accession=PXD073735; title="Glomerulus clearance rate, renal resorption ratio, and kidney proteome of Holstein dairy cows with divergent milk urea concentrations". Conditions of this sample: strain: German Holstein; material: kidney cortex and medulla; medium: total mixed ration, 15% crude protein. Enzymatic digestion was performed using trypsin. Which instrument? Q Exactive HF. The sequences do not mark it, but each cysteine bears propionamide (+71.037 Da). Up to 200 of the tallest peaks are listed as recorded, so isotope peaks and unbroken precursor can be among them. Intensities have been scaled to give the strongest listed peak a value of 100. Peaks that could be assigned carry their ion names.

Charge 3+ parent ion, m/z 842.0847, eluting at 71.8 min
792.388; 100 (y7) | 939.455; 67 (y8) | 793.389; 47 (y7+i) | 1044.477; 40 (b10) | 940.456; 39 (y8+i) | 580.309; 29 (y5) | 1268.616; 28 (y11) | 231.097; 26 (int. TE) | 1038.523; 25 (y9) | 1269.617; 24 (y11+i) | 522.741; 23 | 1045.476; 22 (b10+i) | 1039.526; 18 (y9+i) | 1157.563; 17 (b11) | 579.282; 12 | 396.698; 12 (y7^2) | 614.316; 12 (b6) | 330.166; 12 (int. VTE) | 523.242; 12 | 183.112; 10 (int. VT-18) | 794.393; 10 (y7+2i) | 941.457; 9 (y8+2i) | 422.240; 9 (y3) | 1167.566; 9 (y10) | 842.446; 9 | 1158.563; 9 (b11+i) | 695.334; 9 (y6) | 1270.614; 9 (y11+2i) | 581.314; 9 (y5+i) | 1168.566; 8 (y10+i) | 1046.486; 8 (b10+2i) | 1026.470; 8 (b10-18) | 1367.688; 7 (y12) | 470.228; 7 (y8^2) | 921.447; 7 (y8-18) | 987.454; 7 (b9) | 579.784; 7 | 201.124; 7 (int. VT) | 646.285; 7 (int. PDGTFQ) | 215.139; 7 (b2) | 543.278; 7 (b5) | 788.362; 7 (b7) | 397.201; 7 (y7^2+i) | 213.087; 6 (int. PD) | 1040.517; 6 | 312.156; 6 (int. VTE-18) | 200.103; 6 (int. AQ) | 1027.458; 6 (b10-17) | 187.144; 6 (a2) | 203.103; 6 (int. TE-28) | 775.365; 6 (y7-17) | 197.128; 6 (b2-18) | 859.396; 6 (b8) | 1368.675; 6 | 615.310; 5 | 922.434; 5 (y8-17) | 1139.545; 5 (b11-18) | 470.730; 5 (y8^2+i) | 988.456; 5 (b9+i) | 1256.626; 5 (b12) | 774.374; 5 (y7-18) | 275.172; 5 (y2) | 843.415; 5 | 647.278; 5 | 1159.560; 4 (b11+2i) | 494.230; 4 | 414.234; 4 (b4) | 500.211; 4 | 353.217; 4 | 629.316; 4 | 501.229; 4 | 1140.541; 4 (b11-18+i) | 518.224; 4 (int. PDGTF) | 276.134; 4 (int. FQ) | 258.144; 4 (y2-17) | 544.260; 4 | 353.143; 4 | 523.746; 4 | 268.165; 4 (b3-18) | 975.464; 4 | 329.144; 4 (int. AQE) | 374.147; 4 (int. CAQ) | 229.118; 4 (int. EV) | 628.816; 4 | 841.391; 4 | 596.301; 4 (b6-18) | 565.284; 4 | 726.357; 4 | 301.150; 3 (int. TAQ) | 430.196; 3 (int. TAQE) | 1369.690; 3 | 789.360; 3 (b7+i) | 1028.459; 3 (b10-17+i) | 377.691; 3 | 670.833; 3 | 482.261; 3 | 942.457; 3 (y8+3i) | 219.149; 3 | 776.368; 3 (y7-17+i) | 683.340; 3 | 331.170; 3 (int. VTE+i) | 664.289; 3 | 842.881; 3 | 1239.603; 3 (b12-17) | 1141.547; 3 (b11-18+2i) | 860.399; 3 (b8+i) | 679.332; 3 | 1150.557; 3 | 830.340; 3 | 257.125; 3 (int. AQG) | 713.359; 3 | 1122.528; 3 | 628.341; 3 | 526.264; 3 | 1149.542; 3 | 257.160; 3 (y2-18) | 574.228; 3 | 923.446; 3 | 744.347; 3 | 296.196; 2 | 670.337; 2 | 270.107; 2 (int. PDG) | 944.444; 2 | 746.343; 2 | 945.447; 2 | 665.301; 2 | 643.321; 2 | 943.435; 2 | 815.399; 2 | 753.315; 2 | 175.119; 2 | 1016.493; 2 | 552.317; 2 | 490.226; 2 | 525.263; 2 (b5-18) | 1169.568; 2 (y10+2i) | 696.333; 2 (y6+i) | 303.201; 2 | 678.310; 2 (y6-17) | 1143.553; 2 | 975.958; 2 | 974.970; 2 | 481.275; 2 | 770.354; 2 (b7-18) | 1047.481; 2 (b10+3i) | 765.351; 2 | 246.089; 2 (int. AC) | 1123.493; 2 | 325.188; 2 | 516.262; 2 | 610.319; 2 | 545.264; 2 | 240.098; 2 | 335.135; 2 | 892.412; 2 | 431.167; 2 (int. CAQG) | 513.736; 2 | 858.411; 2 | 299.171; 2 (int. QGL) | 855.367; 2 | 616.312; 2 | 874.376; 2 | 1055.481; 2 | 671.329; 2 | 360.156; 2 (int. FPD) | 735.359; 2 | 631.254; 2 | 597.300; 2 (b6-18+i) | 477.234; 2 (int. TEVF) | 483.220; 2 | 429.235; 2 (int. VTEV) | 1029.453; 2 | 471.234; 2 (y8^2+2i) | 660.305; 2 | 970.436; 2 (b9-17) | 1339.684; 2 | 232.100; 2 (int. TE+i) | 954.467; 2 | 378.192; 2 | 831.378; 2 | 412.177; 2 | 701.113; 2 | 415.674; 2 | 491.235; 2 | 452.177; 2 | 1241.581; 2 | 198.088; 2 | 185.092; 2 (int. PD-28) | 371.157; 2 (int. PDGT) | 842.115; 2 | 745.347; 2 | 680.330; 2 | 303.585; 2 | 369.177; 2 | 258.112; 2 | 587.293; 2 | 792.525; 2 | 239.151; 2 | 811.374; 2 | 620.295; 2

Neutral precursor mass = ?
Evaluating 3 × (m/z − 1.00728) gives 2523.232 Da.

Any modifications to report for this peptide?
No, none.

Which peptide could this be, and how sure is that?
LTAQEACAQGLVTEVFPDGTFQK (0.99)

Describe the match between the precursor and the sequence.
The error is +0.3 ppm, given a calculated m/z of 842.0845.

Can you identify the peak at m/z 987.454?
Identity of m/z 987.454: b9 - the first 9 residues (LTAQEACAQ), charge 1+.

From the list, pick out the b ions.
b2, b4, b5, b6, b7, b8, b9, b10, b11 and b12.